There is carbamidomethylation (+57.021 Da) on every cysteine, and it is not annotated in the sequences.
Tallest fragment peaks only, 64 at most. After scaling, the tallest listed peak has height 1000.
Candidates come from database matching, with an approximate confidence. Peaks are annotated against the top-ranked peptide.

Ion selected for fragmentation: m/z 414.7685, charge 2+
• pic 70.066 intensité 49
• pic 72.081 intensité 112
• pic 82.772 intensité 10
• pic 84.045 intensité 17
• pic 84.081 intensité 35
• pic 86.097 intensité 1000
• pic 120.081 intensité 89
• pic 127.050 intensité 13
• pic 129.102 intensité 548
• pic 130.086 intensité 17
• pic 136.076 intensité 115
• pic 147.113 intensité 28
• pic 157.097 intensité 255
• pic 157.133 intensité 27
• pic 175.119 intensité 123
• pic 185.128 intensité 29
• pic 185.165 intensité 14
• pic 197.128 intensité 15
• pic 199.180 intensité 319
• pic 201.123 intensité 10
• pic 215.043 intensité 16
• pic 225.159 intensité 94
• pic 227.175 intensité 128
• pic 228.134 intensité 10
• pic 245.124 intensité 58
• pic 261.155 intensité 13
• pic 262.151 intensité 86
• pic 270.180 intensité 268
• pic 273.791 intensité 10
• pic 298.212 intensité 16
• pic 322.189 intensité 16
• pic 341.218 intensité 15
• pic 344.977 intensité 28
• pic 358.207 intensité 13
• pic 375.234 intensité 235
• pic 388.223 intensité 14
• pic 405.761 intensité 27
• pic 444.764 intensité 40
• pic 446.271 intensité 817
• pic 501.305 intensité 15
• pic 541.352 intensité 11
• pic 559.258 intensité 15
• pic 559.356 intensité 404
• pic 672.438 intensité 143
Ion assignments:
* 175.119 = y1 +R
* 262.151 = y2 +S
* 375.234 = y3 +I
* 446.271 = y4 +A
* 559.356 = y5 +L
* 672.438 = y6 +L
* 157.097 = b2 +GV
* 270.180 = b3 +L
* 245.124 = y2-NH3
* 358.207 = y3-NH3
* 129.102 = a2
* 405.761 = precursor-H2O++
* 157.133 = internal LA-CO
* 185.128 = internal LA
* 199.180 = internal LL-CO
* 201.123 = internal IS
* 227.175 = internal LL
* 298.212 = internal LLA
* 72.081 = Imm-V
* 86.097 = Imm-L/I
Possible sequences: {"GVLLAISR": "99%"}
Modified residues: none
Elemental formula: C37H69N11O10
Theoretical neutral mass: 827.5229 Da
Intensity explained: 87%
Cleavages seen: 6 of 7
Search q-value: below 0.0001
Protein: Agenet-like domain-containing protein (100121281, A0A7M7HC41)
Taxon: Nasonia vitripennis
Measured neutral mass: 827.522 Da

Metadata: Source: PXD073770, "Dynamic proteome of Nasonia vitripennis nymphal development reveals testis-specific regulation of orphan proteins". Organism(s): Nasonia vitripennis. Protein digestion was performed with trypsin. These spectra were measured on Q Exactive HF.